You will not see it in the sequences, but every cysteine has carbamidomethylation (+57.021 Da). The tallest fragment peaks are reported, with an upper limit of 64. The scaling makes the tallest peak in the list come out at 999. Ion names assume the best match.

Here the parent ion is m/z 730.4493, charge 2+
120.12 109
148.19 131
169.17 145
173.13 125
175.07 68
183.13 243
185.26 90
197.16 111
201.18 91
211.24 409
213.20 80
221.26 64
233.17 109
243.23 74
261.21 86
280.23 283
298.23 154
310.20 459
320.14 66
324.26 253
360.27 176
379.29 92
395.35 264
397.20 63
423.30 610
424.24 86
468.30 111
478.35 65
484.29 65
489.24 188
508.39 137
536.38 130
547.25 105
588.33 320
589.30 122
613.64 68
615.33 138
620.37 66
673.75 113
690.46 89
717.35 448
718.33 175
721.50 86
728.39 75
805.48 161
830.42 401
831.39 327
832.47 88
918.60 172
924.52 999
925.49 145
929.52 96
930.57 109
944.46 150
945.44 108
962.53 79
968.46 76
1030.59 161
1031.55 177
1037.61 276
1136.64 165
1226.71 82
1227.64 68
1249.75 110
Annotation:
468.30,y4
615.33,y5
728.39,y6
924.52,y8
1037.61,y9
1136.64,y10
1249.75,y11
211.24,b2
324.26,b3
423.30,b4
536.38,b5
183.13,a2
395.35,a4
508.39,a5
721.50,p-H2O^2
120.12,immonium F
424.24,b4 isotope
925.49,y8 isotope
Rank 1: LPLVIPVLFYTGK
Estimated probability: 0.99
Mods: none
Molecular formula: C74H118N14O16
Precursor mass error: -0.7 ppm
Share of listed intensity explained: 40%
Backbone bonds with an ion: 7 of 12
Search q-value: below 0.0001
Neutral mass: 1458.884 Da

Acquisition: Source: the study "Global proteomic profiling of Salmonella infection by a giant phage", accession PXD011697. Conditions of this sample: organism: Salmonella enterica serovar Typhimurium; material: cells; medium: M9CA medium with glucose. Proteins were subjected to digestion with trypsin. What were the spectra measured on? Orbitrap Fusion Lumos. Expect fragment mass errors of up to 0.5 m/z.